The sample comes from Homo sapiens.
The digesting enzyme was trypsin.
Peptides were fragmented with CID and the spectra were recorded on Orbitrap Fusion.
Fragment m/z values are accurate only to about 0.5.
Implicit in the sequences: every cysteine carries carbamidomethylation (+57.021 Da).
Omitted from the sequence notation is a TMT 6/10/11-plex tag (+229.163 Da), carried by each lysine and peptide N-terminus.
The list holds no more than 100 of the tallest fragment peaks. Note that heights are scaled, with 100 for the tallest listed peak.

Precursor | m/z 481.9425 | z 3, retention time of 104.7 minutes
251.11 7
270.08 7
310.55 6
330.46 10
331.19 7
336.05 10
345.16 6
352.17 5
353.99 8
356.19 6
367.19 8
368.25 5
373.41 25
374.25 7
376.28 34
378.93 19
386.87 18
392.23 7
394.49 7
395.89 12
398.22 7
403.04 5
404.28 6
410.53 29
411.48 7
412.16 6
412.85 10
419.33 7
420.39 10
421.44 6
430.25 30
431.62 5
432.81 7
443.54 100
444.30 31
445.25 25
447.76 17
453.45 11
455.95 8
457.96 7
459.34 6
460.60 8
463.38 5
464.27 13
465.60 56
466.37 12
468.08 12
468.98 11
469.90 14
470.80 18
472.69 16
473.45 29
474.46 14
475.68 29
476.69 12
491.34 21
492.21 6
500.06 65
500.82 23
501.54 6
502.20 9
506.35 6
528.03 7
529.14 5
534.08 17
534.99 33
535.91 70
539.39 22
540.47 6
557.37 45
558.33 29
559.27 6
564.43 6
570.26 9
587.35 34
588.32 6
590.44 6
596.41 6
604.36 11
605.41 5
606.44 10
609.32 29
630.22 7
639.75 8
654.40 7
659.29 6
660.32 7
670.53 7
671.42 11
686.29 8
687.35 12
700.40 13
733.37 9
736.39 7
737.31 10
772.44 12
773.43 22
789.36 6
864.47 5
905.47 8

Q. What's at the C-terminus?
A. The residue is arginine (R).

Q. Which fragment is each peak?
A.
- 686.29: y6
- 773.43: y7 +S
- 345.16: b1 +D
- 459.34: b2 +N
- 671.42: b4 +VL
- 500.06: b7^2+ +SQI
- 535.91: b8^2+ +A
- 443.54: y8^2+ or b6^2+

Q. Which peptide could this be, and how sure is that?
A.
  DNVLSQIAAQR (98%)

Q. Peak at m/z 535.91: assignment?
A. The ion b8^2+ accounts for m/z 535.91: the first 8 residues (DNVLSQIA), charge 2+.

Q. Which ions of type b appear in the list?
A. b1, b2, b4, b7 and b8.

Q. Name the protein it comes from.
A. Ankyrin repeat and SAM domain-containing protein 6 (ANKS6, Q68DC2), residues 662 to 672.

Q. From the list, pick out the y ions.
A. y6 and y7.